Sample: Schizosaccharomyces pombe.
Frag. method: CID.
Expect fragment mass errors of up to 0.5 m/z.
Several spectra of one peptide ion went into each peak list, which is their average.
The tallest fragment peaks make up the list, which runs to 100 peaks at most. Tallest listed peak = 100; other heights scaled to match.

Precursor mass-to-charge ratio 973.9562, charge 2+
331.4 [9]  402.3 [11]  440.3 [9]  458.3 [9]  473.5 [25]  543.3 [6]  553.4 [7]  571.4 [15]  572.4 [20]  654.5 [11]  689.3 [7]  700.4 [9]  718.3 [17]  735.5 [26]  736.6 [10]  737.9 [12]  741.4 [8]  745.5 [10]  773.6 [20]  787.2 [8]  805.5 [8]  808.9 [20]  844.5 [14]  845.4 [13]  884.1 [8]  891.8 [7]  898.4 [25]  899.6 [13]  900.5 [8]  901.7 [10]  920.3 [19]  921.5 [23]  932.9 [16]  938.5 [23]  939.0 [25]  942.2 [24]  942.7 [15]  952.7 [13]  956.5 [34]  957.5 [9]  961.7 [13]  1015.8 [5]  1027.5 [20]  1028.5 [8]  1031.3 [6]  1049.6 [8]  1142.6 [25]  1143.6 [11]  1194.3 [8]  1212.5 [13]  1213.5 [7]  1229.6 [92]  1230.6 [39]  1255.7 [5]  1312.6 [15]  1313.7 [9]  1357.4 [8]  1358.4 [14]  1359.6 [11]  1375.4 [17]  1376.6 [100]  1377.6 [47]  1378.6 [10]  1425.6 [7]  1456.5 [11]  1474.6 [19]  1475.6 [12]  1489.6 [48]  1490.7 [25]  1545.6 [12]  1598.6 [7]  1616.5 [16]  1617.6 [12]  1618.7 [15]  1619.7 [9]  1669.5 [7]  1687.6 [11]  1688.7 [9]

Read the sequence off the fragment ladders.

Converting the precursor at m/z 973.9562 (2+) to neutral mass gives 1945.898 Da.

For the y series, read from the C-terminus and start from water plus a proton (19.018):
y ion 402.3: +383.3 = residues left unassigned
y ion 572.4: +170.1 = a gap that could be A + V, or G + L/I
y ion 735.5: +163.1 = Y
y ion 898.4: +162.9 = Y
y ion 1027.5: +129.1 = E
y ion 1142.6: +115.1 = D
y ion 1229.6: +87.0 = S
y ion 1376.6: +147.0 = maybe F, or M(+15.99)
y ion 1489.6: +113.0 = L/I
y ion 1618.7: +129.1 = E
MH+ exceeds the last y ion by 328.2, corresponding to residues left unassigned

b ions in order from the N-terminus, measured from a proton (1.007):
b ion 458.3: +457.3 = residues left unassigned
b ion 718.3: +260.0 = a gap that could be E + M, or F + L/I, or L/I + M(+15.99), or P + Y
b ion 805.5: +87.2 = S
b ion 920.3: +114.8 = D
b ion 1212.5: +292.2 = a gap that could be E + Y
b ion 1375.4: +162.9 = Y
b ion 1474.6: +99.2 = V
b ion 1545.6: +71.0 = A
b ion 1687.6: +142.0 = maybe A + A
MH+ less water exceeds the last b ion by 241.3, corresponding to a gap that could be K/Q + L/I

Putting the steps together: [328.2]EL[147.0]SDEYYVA[142.0][241.3]. This is not a full sequence. L stands for leucine or isoleucine, which have the same mass.

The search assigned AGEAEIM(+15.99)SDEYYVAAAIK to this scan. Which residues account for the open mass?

- AGEA: calculated 328.138, observed 328.2
- M(+15.99): calculated 147.035, observed 147.0
- AA: calculated 142.074, observed 142.0
- IK: calculated 241.179, observed 241.3
Its calculated mass is 1945.898 Da, and the precursor gives 1945.898.

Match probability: 0.99
Peak identities:
mz,ion
1376.6,y12
1229.6,y11
1489.6,y13
1377.6,y12 iso1
1230.6,y11 iso1
735.5,y7
1142.6,y10
898.4,y8
1490.7,y13 iso1
938.5,y17^2
572.4,y6
1027.5,y9
1474.6,b13
920.3,b9
718.3,b7
1375.4,b12
1618.7,y14
1212.5,b11
899.6,y8 iso1
1475.6,b13 iso1
1545.6,b14
402.3,y4
1143.6,y10 iso1
1456.5,b13-18
1687.6,b16
736.6,y7 iso1
745.5,y13^2
1619.7,y14 iso1
458.3,b5
1688.7,b16 iso1
1028.5,y9 iso1
1357.4,b12-18
1194.3,b11-18
787.2,b8-18
805.5,b8
1598.6,b15-18
1213.5,b11 iso1
689.3,y12^2
553.4,b6-18
543.3,a6
1031.3,b10-18